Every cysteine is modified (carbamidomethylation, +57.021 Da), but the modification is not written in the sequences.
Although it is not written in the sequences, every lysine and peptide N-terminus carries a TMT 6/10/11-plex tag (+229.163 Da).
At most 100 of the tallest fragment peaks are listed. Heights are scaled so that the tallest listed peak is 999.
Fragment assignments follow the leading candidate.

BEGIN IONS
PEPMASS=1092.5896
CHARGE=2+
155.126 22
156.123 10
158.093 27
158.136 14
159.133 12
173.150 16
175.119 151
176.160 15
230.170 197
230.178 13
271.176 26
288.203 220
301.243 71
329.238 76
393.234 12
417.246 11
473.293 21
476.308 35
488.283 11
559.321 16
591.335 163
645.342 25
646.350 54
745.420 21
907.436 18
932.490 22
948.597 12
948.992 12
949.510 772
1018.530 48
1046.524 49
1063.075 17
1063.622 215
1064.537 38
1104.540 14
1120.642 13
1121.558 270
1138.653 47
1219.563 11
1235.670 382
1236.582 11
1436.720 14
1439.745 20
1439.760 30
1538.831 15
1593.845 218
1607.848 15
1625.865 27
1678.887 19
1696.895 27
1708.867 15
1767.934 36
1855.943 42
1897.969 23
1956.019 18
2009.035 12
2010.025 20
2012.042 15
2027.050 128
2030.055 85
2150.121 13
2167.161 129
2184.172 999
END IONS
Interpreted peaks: {"y1+": 175.119, "y2+": 288.203, "y3+": 417.246, "y4+": 488.283, "y5+": 559.321, "y6+": 646.350, "y7+": 745.420, "y9+": 949.510, "y10+": 1064.537, "y11+": 1121.558, "y12+": 1236.582, "y13+": 1593.845, "y14+": 1708.867, "y15+": 1855.943, "b1+": 329.238, "b2+": 476.308, "b3+": 591.335, "b4+": 948.597, "b5+": 1063.622, "b6+": 1120.642, "b7+": 1235.670, "b9+": 1439.760, "b10+": 1538.831, "b11+": 1625.865, "b12+": 1696.895, "b13+": 1767.934, "b14++": 948.992, "y1-NH3+": 158.093, "y2-NH3+": 271.176, "y9-NH3+": 932.490, "y10-H2O+": 1046.524, "y11-NH3+": 1104.540, "y12-NH3+": 1219.563, "b11-H2O+": 1607.848, "b12-H2O+": 1678.887, "a1+": 301.243, "precursor+": 2184.172, "internal DK": 473.293, "internal DKDG": 645.342, "tag ion": 230.170}
Likeliest peptide: VFDKDGN(+0.98)GFVSAAELR
Confidence: 0.99
PTMs: deamidation on N7
Formula: C92[13C]8H156N22[15N]2O30
Calculated monoisotopic mass: 2183.1628 Da
Mass error: +0.8 ppm
Matched intensity: 86%
Bonds covered: 14 of 15
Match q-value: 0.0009
From protein: Calmodulin-like protein 3 (CALML3, P27482)
Order not shown by the fragments: G8-F9

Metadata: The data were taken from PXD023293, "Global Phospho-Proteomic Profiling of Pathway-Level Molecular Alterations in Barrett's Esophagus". The analysed material came from Homo sapiens. Sample conditions: material: esophageal biopsy; multiplexed: Barrett's esophagus, paired adjacent normal and non-Barrett's control biopsies. Digestion enzyme: trypsin. The instrument used was Q Exactive HF-X. Charge deconvolution was applied to those fragments whose charge was readable.